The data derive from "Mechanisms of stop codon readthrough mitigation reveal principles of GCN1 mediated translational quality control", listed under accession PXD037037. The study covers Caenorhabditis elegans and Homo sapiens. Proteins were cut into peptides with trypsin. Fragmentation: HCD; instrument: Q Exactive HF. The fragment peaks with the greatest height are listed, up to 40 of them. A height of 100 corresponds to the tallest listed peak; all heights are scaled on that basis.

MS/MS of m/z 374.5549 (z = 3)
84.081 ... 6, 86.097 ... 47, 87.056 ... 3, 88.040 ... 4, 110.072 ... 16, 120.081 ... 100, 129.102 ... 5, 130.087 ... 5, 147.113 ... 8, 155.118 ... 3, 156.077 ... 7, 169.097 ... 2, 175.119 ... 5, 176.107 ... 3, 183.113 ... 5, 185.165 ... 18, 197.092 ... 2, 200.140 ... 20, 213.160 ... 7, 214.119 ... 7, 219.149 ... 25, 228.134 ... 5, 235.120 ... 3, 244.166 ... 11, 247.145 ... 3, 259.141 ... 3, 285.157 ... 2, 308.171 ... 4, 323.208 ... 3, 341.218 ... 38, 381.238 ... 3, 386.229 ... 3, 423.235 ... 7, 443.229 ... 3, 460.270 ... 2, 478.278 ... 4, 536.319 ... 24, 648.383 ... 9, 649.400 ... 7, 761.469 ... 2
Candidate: FVNLGIHPPK
Chance of being right: 0.99
Mods: none | Formula: C54H84N14O12 | Monoisotopic mass: 1120.6393 Da | Error: +3.2 ppm | Explained intensity: 76% | Cleavages seen: 7 of 9 | Source protein: 26S protease regulatory subunit 6A (rpt-5, O76371) | Protein positions: 203-212 | Protein's organism: Caenorhabditis elegans | Observed mass: 1120.643 Da | Order not fixed by the main ion series: F1-V2, G5-I6
Interpreted peaks:
imm(K-NH3) 84.081
imm(L/I) 86.097
imm(N) 87.056
imm(H) 110.072
imm(F) 120.081
y1-H2O 129.102
y1-NH3 130.087
y1 147.113
internal NL-CO 200.140
internal VN 214.119
a2 219.149
internal NL 228.134
internal HP 235.120
y2 244.166
b2 247.145
internal NLG 285.157
internal GIH 308.171
y3-H2O 323.208
y3 341.218
y7^2 381.238
y4-H2O 460.270
y4 478.278
y6 648.383
y7 761.469